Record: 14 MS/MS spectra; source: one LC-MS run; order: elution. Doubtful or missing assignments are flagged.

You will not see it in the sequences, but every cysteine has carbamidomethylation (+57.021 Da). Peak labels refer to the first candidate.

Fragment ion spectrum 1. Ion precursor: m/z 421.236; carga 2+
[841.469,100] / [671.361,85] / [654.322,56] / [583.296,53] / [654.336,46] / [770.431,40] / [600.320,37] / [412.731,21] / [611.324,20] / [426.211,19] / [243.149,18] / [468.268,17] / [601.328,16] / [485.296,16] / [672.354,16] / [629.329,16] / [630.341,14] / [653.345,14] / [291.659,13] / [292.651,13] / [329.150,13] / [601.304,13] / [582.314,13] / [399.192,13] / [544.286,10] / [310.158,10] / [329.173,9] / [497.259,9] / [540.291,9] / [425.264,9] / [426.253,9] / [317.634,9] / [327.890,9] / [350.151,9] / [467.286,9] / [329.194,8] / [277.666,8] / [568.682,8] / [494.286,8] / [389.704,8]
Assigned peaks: y4 (485.30), y4^2 (243.15), y5 +N[Deamidated] (600.32), y6 +A (671.36), y7 +V (770.43), y4-H2O (467.29), y4-NH3 (468.27), y5-NH3 (583.30), y6-NH3 (654.34), parent-NH3^2 (412.73), parent (841.47), int N[Deamidated]GRP (426.21), y5 iso1 (601.33)
Peptide call: AVAN[Deamidated]GRPR
P(correct): 0.99

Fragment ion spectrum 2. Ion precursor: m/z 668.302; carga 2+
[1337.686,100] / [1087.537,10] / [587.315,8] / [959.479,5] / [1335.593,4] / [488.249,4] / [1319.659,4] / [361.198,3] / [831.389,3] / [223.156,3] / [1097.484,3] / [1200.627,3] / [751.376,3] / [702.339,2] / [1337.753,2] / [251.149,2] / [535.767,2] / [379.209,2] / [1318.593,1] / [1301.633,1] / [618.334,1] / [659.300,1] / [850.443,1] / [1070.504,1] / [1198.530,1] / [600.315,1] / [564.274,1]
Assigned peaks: y5 (564.27), y10 (1097.48), y11 +T (1198.53), parent-H2O^2 (659.30), parent (1335.59)
Peptide call: HTPSSFN[Deamidated]SQSSR
P(correct): 0.65

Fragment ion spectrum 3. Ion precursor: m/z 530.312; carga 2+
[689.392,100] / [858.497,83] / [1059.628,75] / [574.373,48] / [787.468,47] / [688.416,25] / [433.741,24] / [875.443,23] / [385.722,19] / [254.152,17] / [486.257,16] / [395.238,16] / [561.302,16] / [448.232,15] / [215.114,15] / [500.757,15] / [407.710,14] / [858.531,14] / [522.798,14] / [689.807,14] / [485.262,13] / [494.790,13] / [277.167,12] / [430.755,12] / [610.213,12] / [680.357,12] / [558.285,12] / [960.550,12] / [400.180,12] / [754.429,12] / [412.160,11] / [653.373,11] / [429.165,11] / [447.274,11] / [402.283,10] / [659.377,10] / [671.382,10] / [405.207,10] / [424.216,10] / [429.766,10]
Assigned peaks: y3 +VRK (402.28), y5 +TA (574.37), y6 +N[Deamidated] (689.39), y9 +TAV (960.55), b5 (486.26), y6-H2O (671.38), b3-H2O (254.15)
Peptide call: VTAVN[Deamidated]TAVRK
P(correct): 0.55

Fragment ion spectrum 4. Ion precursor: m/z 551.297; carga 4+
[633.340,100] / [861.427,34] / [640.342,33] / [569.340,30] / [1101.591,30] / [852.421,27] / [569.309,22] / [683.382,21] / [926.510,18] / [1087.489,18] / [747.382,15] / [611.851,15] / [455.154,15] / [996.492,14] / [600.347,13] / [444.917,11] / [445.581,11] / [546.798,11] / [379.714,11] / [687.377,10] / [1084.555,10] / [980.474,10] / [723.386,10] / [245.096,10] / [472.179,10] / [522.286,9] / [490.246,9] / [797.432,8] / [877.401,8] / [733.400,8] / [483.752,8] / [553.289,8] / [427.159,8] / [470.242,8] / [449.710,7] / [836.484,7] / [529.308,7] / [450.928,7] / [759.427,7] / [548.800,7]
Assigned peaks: y4 (529.31), y5 +A (600.35), y6 +S (687.38), y7^2 +A (379.71), y9 +PA (926.51), y12^2 +KPA (611.85), y13^3 +Q (450.93), y14^2 +N[Deamidated] (733.40), b5 (569.31), b6 +A (640.34), b8 +PN[Deamidated] (852.42), b9 +Q (980.47), parent-H2O^4 (546.80), parent^2 (1101.59)
Peptide call: SRPVEAPN[Deamidated]QKPAPAASAEKPR
P(correct): 0.95

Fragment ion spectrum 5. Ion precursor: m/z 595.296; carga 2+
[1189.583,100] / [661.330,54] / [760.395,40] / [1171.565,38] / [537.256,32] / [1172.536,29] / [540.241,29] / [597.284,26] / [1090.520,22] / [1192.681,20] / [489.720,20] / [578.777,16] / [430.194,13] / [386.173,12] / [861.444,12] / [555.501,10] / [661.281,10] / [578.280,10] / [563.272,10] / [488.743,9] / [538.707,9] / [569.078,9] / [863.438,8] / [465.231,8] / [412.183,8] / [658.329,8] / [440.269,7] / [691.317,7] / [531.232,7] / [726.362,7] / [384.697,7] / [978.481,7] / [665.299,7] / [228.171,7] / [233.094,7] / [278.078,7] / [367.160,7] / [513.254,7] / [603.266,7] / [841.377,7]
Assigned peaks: y6 (661.33), y7 +V (760.40), y8 +T (861.44), y10 +N[Deamidated]N (1090.52), b4 (430.19), b4-H2O (412.18), parent (1189.58)
Peptide call: VN[Deamidated]NTVNAAETR
P(correct): 0.75
Next best: VNN[Deamidated]TVNAAETR (0.10)
Same sequence; the site is what is uncertain.

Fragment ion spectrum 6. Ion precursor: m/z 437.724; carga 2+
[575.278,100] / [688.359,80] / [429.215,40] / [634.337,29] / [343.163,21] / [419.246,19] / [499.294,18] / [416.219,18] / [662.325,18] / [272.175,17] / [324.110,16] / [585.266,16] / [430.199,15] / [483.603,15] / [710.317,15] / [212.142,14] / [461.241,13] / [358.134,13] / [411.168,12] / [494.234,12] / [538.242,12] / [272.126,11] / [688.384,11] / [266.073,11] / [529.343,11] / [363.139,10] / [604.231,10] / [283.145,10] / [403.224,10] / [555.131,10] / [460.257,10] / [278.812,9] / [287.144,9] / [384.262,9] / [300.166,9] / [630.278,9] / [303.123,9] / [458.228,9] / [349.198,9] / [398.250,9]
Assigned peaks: y4 (460.26), y5 +N[Deamidated] (575.28), y6 +L (688.36), b2 +WL (300.17), b6-H2O (710.32), a2 (272.18), parent-NH3^2 (429.22), int LN[Deamidated]N (343.16), int N[Deamidated]NQ (358.13)
Peptide call: WLN[Deamidated]NQAK
P(correct): 0.50
Next best: WLNN[Deamidated]QAK (0.30); WLNNQ[Deamidated]AK (0.05)
Same sequence; the site is what is uncertain.

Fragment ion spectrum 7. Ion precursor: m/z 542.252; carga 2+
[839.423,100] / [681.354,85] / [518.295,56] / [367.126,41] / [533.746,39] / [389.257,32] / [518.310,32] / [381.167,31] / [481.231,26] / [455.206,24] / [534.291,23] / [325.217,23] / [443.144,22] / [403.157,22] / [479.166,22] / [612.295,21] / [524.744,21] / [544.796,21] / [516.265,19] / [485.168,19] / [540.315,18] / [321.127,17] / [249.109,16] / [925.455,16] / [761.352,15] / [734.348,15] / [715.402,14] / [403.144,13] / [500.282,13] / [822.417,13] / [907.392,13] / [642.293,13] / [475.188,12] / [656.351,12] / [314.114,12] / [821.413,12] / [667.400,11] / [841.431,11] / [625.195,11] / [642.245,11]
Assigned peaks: y4 (518.30), y5 +Y (681.35), y7 +GT (839.42), b4 (403.14), y4-H2O (500.28), y7-H2O (821.41)
Peptide call: EN[Deamidated]GTYETIR
P(correct): 0.98

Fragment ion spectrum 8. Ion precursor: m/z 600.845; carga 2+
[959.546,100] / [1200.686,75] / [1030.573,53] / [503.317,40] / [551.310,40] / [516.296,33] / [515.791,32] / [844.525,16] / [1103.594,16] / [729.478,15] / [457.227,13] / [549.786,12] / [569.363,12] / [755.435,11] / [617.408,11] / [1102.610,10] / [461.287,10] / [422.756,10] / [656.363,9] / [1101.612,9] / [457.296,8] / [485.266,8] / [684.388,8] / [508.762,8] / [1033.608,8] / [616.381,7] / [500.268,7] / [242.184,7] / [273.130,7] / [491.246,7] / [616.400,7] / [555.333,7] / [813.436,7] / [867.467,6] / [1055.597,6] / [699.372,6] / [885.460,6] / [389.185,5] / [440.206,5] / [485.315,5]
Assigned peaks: y4 (503.32), y5 +I (616.40), y6 +L (729.48), y7^2 +D (422.76), y8 +N[Deamidated] (959.55), y9 +A (1030.57), y9^2 (515.79), y10 +A (1101.61), y10^2 (551.31), parent (1200.69), int IK (242.18), int N[Deamidated]DLI (457.23), y9^2 iso1 (516.30), y10 iso1 (1102.61)
Peptide call: VAAN[Deamidated]DLIKVEK
P(correct): 0.99

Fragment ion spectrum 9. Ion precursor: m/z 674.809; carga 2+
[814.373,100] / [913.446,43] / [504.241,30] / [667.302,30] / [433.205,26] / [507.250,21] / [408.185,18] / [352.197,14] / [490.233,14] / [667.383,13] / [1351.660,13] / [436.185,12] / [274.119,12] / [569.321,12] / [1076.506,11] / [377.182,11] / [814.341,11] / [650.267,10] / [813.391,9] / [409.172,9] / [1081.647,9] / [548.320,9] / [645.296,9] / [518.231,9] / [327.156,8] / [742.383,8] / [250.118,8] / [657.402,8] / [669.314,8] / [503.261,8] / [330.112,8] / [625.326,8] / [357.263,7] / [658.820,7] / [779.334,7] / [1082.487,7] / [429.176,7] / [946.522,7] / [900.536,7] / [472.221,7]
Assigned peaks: y4 (433.21), y5 +A (504.24), y6 +Y (667.30), y7 +F (814.37), y8 +V (913.45), y9 +Y (1076.51), b4 (436.19), b5-NH3 (518.23), a4 (408.19), int NYV (377.18)
Peptide call: ASNYVFYAN[Deamidated]GNK
P(correct): 0.75
Next best: ASNYVFYANGN[Deamidated]K (0.25)
Same sequence; the site is what is uncertain.

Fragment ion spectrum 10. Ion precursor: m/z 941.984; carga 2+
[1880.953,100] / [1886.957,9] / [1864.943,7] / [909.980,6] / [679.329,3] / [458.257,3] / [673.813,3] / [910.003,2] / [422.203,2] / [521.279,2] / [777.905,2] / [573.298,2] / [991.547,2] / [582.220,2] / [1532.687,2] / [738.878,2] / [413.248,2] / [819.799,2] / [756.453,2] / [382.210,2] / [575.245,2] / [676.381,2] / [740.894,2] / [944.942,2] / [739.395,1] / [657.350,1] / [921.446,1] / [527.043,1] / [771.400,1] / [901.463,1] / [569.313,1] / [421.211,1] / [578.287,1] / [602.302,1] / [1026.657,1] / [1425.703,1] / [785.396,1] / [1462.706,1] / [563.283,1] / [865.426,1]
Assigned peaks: y4 (422.20), y5 +V (521.28), y6 +G (578.29), y14 (1425.70), b4 (458.26), b5 +N[Deamidated] (573.30), y9-NH3 (901.46), parent-CH4SO^2 (909.98)
Peptide call: TVEKN[Deamidated]GYTAVQLGVGM[Oxidation]AK
P(correct): 0.25

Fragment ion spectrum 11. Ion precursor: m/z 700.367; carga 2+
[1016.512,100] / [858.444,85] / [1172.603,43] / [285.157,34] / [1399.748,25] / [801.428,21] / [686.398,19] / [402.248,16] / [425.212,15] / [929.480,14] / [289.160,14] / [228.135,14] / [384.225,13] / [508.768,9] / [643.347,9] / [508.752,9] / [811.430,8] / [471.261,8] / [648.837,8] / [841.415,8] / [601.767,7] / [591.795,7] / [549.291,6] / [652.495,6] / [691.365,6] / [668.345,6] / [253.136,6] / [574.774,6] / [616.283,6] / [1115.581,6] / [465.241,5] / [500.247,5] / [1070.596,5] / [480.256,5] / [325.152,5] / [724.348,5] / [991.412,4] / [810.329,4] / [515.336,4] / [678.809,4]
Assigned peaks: y3 +GGR (289.16), y4 +I (402.25), y5 +I (515.34), y7 +GN (686.40), y8 +N[Deamidated] (801.43), y9 +G (858.44), y10 +A (929.48), y10^2 (465.24), y11 +S (1016.51), y11^2 (508.75), y12 +V (1115.58), y13 +G (1172.60), y14^2 +I (643.35), b2 +NI (228.14), b3 +G (285.16), b4 +V (384.23), b5 +S (471.26), y9-NH3 (841.42), y11-NH3^2 (500.25), y12-H2O^2 (549.29), parent-H2O^2 (691.37)
Peptide call: NIGVSAGN[Deamidated]GNIIGGR
P(correct): 0.98

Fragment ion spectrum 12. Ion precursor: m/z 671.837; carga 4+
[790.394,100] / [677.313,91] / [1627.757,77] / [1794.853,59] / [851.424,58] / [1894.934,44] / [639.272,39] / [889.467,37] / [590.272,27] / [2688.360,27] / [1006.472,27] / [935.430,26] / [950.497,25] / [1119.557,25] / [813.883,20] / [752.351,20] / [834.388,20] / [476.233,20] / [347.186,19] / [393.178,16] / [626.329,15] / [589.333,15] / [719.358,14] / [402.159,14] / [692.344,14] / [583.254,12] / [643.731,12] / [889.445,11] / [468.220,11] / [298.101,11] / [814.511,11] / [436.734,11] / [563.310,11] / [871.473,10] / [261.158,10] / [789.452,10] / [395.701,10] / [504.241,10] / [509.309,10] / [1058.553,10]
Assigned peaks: y3 +AEK (347.19), y5 +EN (590.27), y6 +S (677.31), y7 +L (790.39), y7^2 (395.70), y8 +V (889.47), b5 (504.24), b12^2 (626.33), b15^2 +MED (813.88), b17 +PA (1794.85), int SENA (402.16)
Peptide call: FEGVALKPHSGQMEDPAVLSENAEK with an M+1 precursor
P(correct): 0.90

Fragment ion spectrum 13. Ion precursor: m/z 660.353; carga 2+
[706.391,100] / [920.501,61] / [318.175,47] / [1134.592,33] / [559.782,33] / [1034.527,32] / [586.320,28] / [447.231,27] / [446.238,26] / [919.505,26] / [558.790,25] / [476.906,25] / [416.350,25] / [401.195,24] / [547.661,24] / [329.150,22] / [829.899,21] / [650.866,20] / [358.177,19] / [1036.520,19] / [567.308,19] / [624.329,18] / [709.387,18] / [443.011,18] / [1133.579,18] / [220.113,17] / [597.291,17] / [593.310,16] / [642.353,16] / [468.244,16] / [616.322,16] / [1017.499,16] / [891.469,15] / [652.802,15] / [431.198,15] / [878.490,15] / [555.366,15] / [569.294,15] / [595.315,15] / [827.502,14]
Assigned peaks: y3 +GNK (318.18), y4 +Q (446.24), y5 +F (593.31), y6 +L (706.39), y8 +NV (919.51), y9 +N[Deamidated] (1034.53), y10 +V (1133.58), y10^2 (567.31), y9-NH3 (1017.50), y10-NH3^2 (558.79), b6-NH3 (597.29), b7-H2O (709.39), int VN[Deamidated]N (329.15)
Peptide call: SVVN[Deamidated]NVLFQGNK
P(correct): 0.90
Next best: SVVNN[Deamidated]VLFQGNK (0.05)
Same sequence; the site is what is uncertain.

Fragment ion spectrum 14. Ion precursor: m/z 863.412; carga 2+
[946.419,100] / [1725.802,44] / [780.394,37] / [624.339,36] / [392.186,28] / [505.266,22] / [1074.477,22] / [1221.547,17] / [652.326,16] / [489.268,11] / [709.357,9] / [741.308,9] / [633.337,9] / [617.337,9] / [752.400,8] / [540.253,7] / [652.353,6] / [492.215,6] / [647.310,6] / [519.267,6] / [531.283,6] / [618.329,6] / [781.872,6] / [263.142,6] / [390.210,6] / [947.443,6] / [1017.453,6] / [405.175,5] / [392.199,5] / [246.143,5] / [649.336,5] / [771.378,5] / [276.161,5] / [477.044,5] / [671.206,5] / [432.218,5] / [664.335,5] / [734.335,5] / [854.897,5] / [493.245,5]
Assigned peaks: y6 (647.31), y9 +PSD (946.42), y10 +A (1017.45), y11 +G (1074.48), y12 +F (1221.55), y15^2 +VEL (781.87), b2 +YV (263.14), b3 +E (392.19), b4 +L (505.27), b5 +F (652.33), b6 +G (709.36), b7 +A (780.39), a5 (624.34), a7 (752.40), parent-NH3^2 (854.90), parent (1725.80), int VELF (489.27)
Peptide call: YVELFGAPSDNN[Deamidated]AATR
P(correct): 0.50
Next best: YVELFGAPSDN[Deamidated]NAATR (0.45)
Same sequence; the site is what is uncertain.

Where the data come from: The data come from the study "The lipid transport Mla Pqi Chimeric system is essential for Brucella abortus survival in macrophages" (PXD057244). The sample was prepared from Brucella abortus. Sample conditions: material: cell lysate; extract: Strep-tag affinity pull-down of MpcA (MagStrep XT beads). The protein sample was treated with trypsin for digestion. The mass spectrometer was timsTOF Pro.